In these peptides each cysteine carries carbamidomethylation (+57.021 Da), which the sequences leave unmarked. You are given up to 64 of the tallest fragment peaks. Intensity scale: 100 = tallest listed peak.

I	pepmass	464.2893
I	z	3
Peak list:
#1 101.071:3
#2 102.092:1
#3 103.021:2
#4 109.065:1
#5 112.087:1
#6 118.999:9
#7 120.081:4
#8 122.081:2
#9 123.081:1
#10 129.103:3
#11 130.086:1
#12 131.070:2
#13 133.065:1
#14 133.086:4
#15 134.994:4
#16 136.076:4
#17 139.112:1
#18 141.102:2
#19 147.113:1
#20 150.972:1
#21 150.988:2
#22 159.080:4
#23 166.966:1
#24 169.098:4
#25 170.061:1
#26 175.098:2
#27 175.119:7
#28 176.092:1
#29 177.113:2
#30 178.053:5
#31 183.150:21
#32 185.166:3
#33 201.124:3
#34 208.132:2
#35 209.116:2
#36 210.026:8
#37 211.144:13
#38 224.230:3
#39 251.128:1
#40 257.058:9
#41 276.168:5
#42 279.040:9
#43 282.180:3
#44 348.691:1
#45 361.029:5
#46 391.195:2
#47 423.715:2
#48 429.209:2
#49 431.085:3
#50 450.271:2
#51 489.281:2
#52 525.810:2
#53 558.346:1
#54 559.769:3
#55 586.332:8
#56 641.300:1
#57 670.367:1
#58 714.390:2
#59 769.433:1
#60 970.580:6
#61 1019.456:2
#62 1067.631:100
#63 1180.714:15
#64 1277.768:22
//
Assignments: 175.119 [y_1], 558.346 [y_4], 450.271 [y_7++], 970.580 [y_8], 1067.631 [y_9], 1180.714 [y_10], 1277.768 [y_11], 211.144 [b_2], 670.367 [y_5-NH3], 769.433 [y_6-NH3], 525.810 [y_9-NH3++], 183.150 [a_2], 141.102 [PA-CO internal], 169.098 [PA internal], 282.180 [LPA internal], 112.087 [immonium R-NH3]
Peptide call: LPLPAIVEINRR (prob. 0.99)
Precursor mass error: +0.3 ppm | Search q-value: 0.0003 | From protein: Glycerol-3-phosphate O-acyltransferase 2 (GPT2, P36148) | Location: 378-389 | Organism: Saccharomyces cerevisiae | Precursor neutral mass: 1389.846 Da

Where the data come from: Organisms in this study: Chlamydomonas reinhardtii and Saccharomyces cerevisiae. Sample details: material: cell lysate; medium: full medium with 2% glucose; extract: GFP-Trap co-immunoprecipitation, on-bead tryptic digest. Cleaved with trypsin. MS instrument: Q Exactive HF. Processing: isotope clusters collapsed and converted to charge 1; other peaks left as measured.